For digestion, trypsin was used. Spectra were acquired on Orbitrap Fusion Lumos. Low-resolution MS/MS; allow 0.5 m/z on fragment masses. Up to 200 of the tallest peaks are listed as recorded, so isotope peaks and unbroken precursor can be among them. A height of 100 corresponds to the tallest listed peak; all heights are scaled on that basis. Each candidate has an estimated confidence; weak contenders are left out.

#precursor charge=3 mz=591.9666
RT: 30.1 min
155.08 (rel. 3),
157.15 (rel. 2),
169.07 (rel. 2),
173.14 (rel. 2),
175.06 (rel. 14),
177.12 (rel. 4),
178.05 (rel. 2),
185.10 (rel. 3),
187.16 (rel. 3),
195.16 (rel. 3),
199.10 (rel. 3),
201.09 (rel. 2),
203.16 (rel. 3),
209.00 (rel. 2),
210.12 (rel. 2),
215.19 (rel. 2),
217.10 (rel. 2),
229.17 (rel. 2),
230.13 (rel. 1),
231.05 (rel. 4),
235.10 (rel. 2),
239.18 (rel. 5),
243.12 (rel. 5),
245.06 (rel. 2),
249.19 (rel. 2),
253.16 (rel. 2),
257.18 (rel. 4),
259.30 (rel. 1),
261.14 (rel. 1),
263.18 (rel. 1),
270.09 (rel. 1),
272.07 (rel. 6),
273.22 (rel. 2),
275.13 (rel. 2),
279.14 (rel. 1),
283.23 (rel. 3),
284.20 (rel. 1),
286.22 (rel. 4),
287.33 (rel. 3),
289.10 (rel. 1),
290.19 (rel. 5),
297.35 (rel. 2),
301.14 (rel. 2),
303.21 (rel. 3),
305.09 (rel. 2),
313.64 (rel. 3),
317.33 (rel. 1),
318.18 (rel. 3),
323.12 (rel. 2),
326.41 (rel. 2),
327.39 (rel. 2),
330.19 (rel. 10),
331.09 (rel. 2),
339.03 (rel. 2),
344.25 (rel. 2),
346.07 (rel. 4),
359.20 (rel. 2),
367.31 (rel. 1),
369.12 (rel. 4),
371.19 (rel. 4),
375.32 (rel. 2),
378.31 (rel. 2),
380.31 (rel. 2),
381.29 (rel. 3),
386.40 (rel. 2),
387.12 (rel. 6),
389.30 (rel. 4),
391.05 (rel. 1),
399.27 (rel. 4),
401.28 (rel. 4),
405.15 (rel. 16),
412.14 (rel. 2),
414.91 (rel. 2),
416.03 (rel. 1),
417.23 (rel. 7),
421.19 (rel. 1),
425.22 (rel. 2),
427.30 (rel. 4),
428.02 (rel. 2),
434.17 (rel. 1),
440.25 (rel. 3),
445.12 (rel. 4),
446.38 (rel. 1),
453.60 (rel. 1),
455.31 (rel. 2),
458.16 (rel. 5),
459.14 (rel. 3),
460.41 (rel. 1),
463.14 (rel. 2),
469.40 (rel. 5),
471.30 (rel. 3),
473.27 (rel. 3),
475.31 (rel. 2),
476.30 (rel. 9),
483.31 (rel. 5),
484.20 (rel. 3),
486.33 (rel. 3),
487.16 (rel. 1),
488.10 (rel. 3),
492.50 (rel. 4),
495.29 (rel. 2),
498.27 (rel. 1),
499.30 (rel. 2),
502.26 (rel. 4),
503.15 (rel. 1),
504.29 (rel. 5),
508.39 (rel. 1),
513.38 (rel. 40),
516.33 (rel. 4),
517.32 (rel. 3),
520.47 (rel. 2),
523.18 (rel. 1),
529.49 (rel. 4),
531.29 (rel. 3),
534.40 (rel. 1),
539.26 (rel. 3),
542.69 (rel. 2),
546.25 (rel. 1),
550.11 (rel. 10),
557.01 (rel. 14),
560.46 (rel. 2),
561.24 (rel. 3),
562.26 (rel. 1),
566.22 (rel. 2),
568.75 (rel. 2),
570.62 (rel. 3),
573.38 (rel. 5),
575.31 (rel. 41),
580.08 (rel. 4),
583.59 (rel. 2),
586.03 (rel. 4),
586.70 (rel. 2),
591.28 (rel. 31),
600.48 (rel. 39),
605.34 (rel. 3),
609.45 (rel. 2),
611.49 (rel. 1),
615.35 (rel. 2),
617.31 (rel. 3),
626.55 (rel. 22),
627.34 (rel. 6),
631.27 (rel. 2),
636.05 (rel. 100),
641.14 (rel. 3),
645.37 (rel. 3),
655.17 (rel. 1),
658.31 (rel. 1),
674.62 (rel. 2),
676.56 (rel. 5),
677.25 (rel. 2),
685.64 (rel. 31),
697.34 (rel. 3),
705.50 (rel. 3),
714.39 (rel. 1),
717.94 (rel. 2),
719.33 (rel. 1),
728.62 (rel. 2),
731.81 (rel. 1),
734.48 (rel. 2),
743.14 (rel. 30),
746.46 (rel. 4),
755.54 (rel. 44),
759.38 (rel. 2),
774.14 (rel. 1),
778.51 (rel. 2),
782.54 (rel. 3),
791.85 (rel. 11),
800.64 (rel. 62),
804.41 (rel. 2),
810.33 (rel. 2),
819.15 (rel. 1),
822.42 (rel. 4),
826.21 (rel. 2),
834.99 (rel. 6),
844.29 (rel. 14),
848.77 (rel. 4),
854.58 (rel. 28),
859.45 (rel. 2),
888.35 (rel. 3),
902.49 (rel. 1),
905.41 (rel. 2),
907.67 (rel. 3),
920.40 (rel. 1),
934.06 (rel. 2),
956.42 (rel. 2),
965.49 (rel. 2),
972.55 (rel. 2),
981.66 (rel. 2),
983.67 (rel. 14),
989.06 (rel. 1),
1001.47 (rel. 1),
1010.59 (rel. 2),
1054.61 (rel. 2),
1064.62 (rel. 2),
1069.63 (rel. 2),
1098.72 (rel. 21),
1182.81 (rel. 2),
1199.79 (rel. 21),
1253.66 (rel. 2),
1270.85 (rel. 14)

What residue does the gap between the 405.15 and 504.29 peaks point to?
The residue matching the gap of 99.14 is valine (V), residue mass 99.07.

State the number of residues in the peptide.
It contains 16 residues.

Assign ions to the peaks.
[(303.21, "y2"), (513.38, "y4"), (626.55, "y5"), (755.54, "y6"), (854.58, "y7"), (983.67, "y8"), (1098.72, "y9"), (550.11, "y9^2+"), (1199.79, "y10"), (600.48, "y10^2+"), (1270.85, "y11"), (636.05, "y11^2+"), (685.64, "y12^2+"), (743.14, "y13^2+"), (844.29, "y15^2+"), (290.19, "b3"), (405.15, "b4"), (504.29, "b5"), (575.31, "b6"), (476.30, "a5"), (175.06, "b2 or y1"), (800.64, "y14^2+ or b15^2+")]

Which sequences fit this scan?
SSDDVATDEVELPIKR
Certainty: 0.99

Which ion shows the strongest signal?
What appears at m/z 636.05 is y11^2+, namely the last 11 residues (ATDEVELPIKR), charge 2+.

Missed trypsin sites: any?
1, located after K15.